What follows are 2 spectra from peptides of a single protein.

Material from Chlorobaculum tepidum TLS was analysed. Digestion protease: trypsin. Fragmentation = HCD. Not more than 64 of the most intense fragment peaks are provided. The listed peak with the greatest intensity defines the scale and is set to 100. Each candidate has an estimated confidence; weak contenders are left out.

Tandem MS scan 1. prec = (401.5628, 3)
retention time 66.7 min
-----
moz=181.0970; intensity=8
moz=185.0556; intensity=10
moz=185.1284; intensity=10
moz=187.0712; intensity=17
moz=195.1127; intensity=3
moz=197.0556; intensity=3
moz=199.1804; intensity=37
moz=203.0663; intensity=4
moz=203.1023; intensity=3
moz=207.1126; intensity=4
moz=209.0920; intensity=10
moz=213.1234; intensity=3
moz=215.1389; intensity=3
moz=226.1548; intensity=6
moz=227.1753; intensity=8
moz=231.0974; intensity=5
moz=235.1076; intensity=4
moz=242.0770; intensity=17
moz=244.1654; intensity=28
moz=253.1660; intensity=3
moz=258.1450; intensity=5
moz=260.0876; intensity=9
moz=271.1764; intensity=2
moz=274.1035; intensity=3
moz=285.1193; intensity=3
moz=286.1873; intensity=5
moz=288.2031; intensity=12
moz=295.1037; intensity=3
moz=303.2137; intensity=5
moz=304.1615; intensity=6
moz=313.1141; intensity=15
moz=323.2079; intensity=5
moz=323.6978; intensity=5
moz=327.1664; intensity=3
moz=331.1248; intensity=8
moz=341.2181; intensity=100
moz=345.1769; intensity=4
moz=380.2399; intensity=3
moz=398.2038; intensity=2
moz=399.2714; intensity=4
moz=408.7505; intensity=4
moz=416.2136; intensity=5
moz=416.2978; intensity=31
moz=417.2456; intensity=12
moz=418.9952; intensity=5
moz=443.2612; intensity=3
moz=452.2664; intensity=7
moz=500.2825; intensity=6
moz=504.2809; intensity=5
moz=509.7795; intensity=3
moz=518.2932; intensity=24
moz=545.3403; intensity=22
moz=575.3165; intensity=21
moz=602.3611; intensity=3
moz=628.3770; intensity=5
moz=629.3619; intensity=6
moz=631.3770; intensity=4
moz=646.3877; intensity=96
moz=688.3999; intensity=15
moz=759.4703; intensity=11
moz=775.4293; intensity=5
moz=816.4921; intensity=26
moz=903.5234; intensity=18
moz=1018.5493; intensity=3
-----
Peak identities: y2 at 303.2137; y3 at 416.2978; y4 at 545.3403; y5 at 646.3877; y5++ at 323.6978; y6 at 759.4703; y6++ at 380.2399; y7 at 816.4921; y7++ at 408.7505; y8 at 903.5234; y8++ at 452.2664; y9 at 1018.5493; y9++ at 509.7795; b2 at 185.1284; y2-NH3 at 286.1873; y3-NH3 at 399.2714; y5-H2O at 628.3770; y5-NH3 at 629.3619; y8-H2O++ at 443.2612; DSG-H2O internal at 242.0770; SGI internal at 258.1450; DSG internal at 260.0876; ADS internal at 274.1035; ADSG internal at 331.1248; TELR internal at 500.2825
Candidate: IADSGITELRK (almost certain)

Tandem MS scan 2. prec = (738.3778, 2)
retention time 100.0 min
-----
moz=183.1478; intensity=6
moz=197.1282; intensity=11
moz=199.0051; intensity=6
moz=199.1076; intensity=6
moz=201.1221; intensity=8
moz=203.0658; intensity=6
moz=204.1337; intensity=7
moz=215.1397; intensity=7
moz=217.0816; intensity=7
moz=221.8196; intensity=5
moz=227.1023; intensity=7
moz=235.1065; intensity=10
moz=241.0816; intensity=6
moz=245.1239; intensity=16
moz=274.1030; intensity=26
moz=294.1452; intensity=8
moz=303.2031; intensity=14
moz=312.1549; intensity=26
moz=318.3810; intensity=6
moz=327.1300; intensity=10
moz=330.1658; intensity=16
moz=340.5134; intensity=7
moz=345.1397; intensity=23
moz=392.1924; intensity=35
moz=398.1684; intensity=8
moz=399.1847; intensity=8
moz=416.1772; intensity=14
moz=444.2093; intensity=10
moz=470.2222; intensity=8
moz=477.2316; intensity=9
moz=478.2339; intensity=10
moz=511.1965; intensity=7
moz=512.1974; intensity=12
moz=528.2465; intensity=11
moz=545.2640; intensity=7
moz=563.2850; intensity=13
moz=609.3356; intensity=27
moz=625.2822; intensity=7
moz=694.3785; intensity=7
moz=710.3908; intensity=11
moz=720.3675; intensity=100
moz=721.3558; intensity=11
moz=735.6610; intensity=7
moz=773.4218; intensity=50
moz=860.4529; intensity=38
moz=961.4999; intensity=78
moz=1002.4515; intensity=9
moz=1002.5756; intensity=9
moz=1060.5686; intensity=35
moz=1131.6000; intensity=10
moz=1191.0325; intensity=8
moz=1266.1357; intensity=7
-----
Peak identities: y3 at 303.2031; y5 at 563.2850; y7 at 773.4218; y8 at 860.4529; y9 at 961.4999; y10 at 1060.5686; y11 at 1131.6000; b4 at 345.1397; b5 at 416.1772; b4-H2O at 327.1300; b5-H2O at 398.1684; ASD internal at 274.1030; PLMEG internal at 528.2465
Candidate: AASDAVTSPLMEGVK (almost certain)

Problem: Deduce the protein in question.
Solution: Cell division protein FtsZ (ftsZ, Q8KGD8).

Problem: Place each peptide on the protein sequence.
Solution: IADSGITELRK (152-162), AASDAVTSPLMEGVK (246-260).

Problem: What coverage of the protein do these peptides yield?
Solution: They cover 6% of the protein, 26 of its 434 residues.